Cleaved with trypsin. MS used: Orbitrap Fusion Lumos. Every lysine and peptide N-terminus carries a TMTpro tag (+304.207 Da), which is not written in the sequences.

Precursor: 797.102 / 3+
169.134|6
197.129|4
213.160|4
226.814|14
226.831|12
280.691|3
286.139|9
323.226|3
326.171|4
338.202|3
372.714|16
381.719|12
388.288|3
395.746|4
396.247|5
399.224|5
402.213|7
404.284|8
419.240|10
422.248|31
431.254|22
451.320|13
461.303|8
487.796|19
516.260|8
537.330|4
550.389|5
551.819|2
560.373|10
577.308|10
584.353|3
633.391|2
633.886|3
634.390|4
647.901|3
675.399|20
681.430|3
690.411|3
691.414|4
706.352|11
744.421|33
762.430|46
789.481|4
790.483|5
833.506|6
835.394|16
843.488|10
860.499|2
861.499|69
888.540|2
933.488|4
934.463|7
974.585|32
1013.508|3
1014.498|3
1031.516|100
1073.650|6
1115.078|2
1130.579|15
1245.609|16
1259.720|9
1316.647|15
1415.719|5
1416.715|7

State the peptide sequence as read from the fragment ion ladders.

Given a precursor m/z of 797.102 and a charge of 3+, the neutral mass equals 2388.284 Da.

y series, read from the C-terminus, starting from water plus a proton (19.018):
y ion 419.240: +400.222 = a gap of unknown composition
y ion 577.308: +158.068 = a gap, perhaps A + S, or G + T
y ion 706.352: +129.044 = E
y ion 835.394: +129.042 = E
y ion 934.463: +99.069 = V
y ion 1031.516: +97.053 = P
y ion 1130.579: +99.063 = V
y ion 1245.609: +115.030 = D
y ion 1316.647: +71.038 = A
y ion 1415.719: +99.072 = V
Subtract the last y ion from the whole peptide (MH+): 973.57 = a gap of unknown composition

Series: b; read from: N-terminus; start: a proton (1.007):
b1 404.284: +403.277 = V with the terminal +304.21
b2 461.303: +57.019 = G
b3 560.373: +99.070 = V
b4 675.399: +115.026 = D
b5 762.430: +87.031 = S
b6 861.499: +99.069 = V
b7 974.585: +113.086 = L/I
b8 1073.650: +99.065 = V
b ion 1259.720: +186.070 = a gap, perhaps W, or A + D, or E + G

Result: VGVDSVLVADVPVEE<158.068><400.222>, incomplete where a mass is shown. I and L are not distinguished.

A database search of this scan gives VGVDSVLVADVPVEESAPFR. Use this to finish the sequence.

The gap of 158.068 is SA, calculated 158.069.
The gap of 400.222 is PFR, calculated 400.222.
Total: 2388.286 Da calculated, 2388.284 Da from the precursor.

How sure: secure, 99%
Fragment ions:
169.134  internal VP-CO
197.129  internal VP
213.160  internal VL
286.139  internal VAD
326.171  internal PVE
399.224  internal LVAD
402.213  y3-NH3
404.284  b1
419.240  y3
461.303  b2
516.260  y9++
560.373  b3
577.308  y5
675.399  b4
706.352  y6
744.421  b5-H2O
762.430  b5
833.506  a6
835.394  y7
843.488  b6-H2O
861.499  b6
934.463  y8
974.585  b7
1013.508  y9-H2O
1031.516  y9
1073.650  b8
1130.579  y10
1245.609  y11
1259.720  b10
1316.647  y12
1415.719  y13
1416.715  y13 13C